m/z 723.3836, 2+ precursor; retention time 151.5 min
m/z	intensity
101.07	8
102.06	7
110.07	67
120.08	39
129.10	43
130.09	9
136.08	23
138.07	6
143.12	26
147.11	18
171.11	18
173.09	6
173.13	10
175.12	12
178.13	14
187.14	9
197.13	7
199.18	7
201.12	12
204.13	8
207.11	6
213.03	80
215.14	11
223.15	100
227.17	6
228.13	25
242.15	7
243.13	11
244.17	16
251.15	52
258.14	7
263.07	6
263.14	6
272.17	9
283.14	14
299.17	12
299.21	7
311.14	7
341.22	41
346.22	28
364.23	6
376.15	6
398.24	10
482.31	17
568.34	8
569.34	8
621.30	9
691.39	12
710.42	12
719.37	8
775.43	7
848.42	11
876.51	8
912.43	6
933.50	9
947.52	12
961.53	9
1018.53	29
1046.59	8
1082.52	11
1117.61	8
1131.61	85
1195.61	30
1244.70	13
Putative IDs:
* HILGLNIAEYM[+15.9949]R, 0.90
PTMs: oxidation on M11; Chemical formula: C64H104N18O18S; Calculated mass: 1444.7497 Da; Precursor error: +2.1 ppm; Bond coverage: 4 of 11; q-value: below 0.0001; Precursor neutral mass: 1444.753 Da
Annotation:
101.07	8	unassigned
102.06	7	immonium E
110.07	67	immonium H
120.08	39	unassigned
129.10	43	unassigned
130.09	9	unassigned
136.08	23	immonium Y
138.07	6	unassigned
143.12	26	unassigned
147.11	18	unassigned
171.11	18	unassigned
173.09	6	unassigned
173.13	10	unassigned
175.12	12	y(1)
178.13	14	unassigned
187.14	9	unassigned
197.13	7	unassigned
199.18	7	unassigned
201.12	12	unassigned
204.13	8	unassigned
207.11	6	unassigned
213.03	80	unassigned
215.14	11	unassigned
223.15	100	a(2)
227.17	6	unassigned
228.13	25	unassigned
242.15	7	unassigned
243.13	11	unassigned
244.17	16	unassigned
251.15	52	b(2)
258.14	7	unassigned
263.07	6	unassigned
263.14	6	unassigned
272.17	9	unassigned
283.14	14	unassigned
299.17	12	internal-NIA
299.21	7	unassigned
311.14	7	unassigned
341.22	41	internal-LNI
346.22	28	b(3)-H2O
364.23	6	b(3)
376.15	6	unassigned
398.24	10	internal-LGLN
482.31	17	unassigned
568.34	8	unassigned
569.34	8	unassigned
621.30	9	y(5)-CH4SO
691.39	12	unassigned
710.42	12	unassigned
719.37	8	unassigned
775.43	7	unassigned
848.42	11	y(7)-CH4SO
876.51	8	unassigned
912.43	6	y(7)
933.50	9	unassigned
947.52	12	unassigned
961.53	9	unassigned
1018.53	29	y(9)-CH4SO
1046.59	8	unassigned
1082.52	11	y(9)
1117.61	8	unassigned
1131.61	85	y(10)-CH4SO
1195.61	30	y(10)
1244.70	13	y(11)-CH4SO

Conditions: Source species: Danio rerio. Recorded for this sample: material: whole brain homogenate. Digestion enzyme: trypsin. The peptides were measured on Q Exactive.